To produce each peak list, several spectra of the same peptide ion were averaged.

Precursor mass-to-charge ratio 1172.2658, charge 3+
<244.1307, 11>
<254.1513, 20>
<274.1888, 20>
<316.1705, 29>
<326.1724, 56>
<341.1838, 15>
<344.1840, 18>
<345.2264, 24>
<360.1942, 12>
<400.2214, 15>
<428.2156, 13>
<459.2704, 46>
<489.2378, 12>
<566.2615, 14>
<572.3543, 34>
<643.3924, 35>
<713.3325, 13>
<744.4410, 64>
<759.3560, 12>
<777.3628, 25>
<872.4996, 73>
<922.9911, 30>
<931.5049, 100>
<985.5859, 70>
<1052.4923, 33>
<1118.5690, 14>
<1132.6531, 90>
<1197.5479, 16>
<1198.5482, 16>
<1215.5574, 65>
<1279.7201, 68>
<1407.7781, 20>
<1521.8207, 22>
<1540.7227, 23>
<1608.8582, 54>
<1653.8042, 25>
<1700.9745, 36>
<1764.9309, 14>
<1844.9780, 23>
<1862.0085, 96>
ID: AGEGIFMAFQYPVEIPGVSNQFFLQTALNAVR
ID confidence: 99%
Formula: C163H244N40O45S
Calculated mass: 3513.7755 Da
Matched intensity: 90%
Bonds covered: 19 of 31
Protein's organism: Escherichia coli
Residues the ladder does not order: A1-I5, F6-A8, F9-Q10, P12-E14, P16-V18, V31-R32
Fragment ions: 274.1888 -> y2, 345.2264 -> y3, 459.2704 -> y4, 572.3543 -> y5, 643.3924 -> y6, 744.4410 -> y7, 872.4996 -> y8, 985.5859 -> y9, 1132.6531 -> y10, 1279.7201 -> y11, 1407.7781 -> y12, 1521.8207 -> y13, 1608.8582 -> y14, 1862.0085 -> y17, 931.5049 -> y17 2+, 428.2156 -> b5, 777.3628 -> b8, 1052.4923 -> b10, 1215.5574 -> b11, 1540.7227 -> b14, 1653.8042 -> b15, 1844.9780 -> y17-NH3, 922.9911 -> y17-NH3 2+, 759.3560 -> b8-H2O, 1197.5479 -> b11-H2O, 400.2214 -> a5, 244.1307 -> int GVS, 254.1513 -> int PGV, 326.1724 -> int PVE, 341.1838 -> int PGVS, 360.1942 -> int YPV, 489.2378 -> int YPVE, 1198.5482 -> b11-H2O isotope

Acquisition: The sample was prepared from Escherichia coli. These are HCD spectra.